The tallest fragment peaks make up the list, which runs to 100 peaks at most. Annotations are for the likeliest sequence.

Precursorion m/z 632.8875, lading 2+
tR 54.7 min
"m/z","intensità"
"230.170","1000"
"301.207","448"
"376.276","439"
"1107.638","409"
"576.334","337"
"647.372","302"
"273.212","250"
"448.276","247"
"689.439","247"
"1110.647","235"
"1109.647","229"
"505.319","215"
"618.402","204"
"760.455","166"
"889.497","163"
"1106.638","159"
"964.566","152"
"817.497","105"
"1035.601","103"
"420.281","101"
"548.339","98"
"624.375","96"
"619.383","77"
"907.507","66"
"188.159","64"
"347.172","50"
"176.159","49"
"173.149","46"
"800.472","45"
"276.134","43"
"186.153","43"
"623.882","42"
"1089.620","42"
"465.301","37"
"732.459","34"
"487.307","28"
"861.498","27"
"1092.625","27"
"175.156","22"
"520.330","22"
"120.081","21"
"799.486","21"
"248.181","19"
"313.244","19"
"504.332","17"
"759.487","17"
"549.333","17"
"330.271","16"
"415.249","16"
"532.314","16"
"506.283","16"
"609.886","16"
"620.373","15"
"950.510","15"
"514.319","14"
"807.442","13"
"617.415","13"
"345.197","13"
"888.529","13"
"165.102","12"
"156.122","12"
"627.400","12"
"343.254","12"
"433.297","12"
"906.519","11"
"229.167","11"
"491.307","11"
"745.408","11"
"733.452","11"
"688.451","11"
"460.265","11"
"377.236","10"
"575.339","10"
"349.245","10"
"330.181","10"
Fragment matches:
m/z 230.170: intact tag
m/z 301.207: b1+
m/z 376.276: y1+
m/z 576.334: b3+
m/z 647.372: b4+
m/z 273.212: a1+
m/z 448.276: b2+
m/z 689.439: y4+
m/z 505.319: y2+
m/z 618.402: y3+
m/z 760.455: b5+
m/z 889.497: b6+
m/z 964.566: y6+
m/z 817.497: y5+
m/z 420.281: a2+
m/z 548.339: a3+
m/z 624.375: prec-NH3++
m/z 347.172: FQA internal
m/z 800.472: y5-NH3+
m/z 276.134: FQ internal
m/z 623.882: prec-H2O++
m/z 732.459: a5+
m/z 487.307: y2-H2O+
m/z 861.498: a6+
m/z 120.081: immonium F
m/z 799.486: y5-H2O+
Likeliest peptide: [TMT6plex]-AFQALEK[TMT6plex]
Match confidence: 99%
Close rivals: none found
Chemical formula: C53[13C]8H99N11[15N]2O15
Cleavages seen: 6 of 6
Precursor neutral mass: 1263.760 Da
Order taken from the database: none

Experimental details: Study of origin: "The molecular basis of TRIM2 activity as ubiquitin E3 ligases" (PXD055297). The study covers Homo sapiens and Mus musculus. Sample details: method: TMT isobaric labelling, high pH reversed-phase fractionation, nanoLC-MS/MS DDA; fraction: fraction 3. For digestion, trypsin was used. Ions fragmented via HCD.